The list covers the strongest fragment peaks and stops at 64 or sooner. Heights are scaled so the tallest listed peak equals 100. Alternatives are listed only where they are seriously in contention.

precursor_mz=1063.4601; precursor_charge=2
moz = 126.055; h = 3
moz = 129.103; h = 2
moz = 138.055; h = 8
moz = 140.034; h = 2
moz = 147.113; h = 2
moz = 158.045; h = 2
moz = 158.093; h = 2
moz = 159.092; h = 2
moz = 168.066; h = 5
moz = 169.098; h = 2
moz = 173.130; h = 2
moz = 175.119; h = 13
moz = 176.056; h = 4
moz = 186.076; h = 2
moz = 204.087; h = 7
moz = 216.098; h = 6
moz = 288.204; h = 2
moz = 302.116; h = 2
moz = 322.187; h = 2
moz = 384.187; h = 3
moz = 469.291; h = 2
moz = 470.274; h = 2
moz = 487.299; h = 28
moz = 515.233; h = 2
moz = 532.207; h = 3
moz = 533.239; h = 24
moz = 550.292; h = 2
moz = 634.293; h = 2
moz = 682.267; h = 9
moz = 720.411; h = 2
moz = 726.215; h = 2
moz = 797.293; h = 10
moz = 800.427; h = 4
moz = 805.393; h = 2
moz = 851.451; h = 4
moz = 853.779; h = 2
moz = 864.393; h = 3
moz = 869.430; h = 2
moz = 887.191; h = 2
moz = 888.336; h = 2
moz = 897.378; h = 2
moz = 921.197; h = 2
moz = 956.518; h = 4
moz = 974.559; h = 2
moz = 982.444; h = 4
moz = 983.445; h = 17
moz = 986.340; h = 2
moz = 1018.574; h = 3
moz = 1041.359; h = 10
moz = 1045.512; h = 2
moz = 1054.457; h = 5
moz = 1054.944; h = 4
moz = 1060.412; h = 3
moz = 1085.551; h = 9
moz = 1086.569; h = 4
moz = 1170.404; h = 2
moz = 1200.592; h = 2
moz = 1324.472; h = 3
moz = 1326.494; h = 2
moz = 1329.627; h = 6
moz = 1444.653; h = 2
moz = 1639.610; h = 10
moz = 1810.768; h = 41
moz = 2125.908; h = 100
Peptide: SIDGTADDEDEGVPTDQAIR + a sodium ion in place of a proton (+21.982 Da) (site open), 0.90
Protein match: Sister chromatid cohesion protein PDS5 homolog B (PDS5B, Q9NTI5); Location: 628-647; Protein's organism: Homo sapiens; Measured neutral mass: 2124.906 Da
Peak assignments: 175.12: y1, 288.20: y2, 487.30: y4, 800.43: y7, 956.52: y9, 1085.55: y10, 1200.59: y11, 1329.63: y12, 1444.65: y13, 1810.77: y17, 682.27: b7, 797.29: b8, 1041.36: b10, 1170.40: b11, 1326.49: b13, 1639.61: b16, 158.09: y1-17, 469.29: y4-18, 470.27: y4-17, 897.38: y17-17^2, 173.13: a2, 1054.46: p-18^2, 1054.94: p-17^2, 2125.91: p

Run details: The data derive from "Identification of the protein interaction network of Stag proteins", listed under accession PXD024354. The specimen is from Homo sapiens. Sample conditions: strain: HCT116 RAD21-mAID-mClover OsTIR1; material: chromatin-bound protein immunoprecipitate. The peptides result from digestion with trypsin. The mass spectrometer was Q Exactive. Processing: isotope clusters collapsed and converted to charge 1; other peaks left as measured.